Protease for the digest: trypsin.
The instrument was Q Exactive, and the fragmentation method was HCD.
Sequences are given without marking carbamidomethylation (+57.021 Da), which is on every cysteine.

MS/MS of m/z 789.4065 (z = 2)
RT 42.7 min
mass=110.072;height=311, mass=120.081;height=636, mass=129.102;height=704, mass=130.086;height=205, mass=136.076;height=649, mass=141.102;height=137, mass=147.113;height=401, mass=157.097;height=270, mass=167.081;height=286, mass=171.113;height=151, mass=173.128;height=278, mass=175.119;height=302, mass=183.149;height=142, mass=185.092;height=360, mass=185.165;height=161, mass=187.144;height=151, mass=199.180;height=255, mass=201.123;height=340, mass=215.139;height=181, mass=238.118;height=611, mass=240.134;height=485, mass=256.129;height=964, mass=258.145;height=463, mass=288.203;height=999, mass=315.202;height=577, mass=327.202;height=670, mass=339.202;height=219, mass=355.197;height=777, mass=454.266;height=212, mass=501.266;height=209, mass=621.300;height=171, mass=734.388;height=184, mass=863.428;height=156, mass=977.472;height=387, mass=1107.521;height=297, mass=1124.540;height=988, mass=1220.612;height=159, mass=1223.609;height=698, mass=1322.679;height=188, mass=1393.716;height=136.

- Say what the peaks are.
  120.081 is Imm-F | 157.097 is a2 | 167.081 is b2-H2O | 171.113 is internal-AV | 175.119 is y1 | 185.092 is b2 | 238.118 is b3-H2O | 240.134 is internal-SAV-H2O | 256.129 is b3 | 258.145 is internal-SAV | 288.203 is y2 | 327.202 is a4 | 355.197 is b4 | 454.266 is b5 | 621.300 is y5 | 734.388 is y6 | 863.428 is y7 | 977.472 is y8 | 1107.521 is y9-NH3 | 1124.540 is y9 | 1223.609 is y10 | 1322.679 is y11 | 1393.716 is y12

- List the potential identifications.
  PSAVVFNELMSDIR (99%)

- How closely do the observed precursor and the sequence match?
  Using the theoretical m/z of 789.4032, one obtains an error of +4.1 ppm.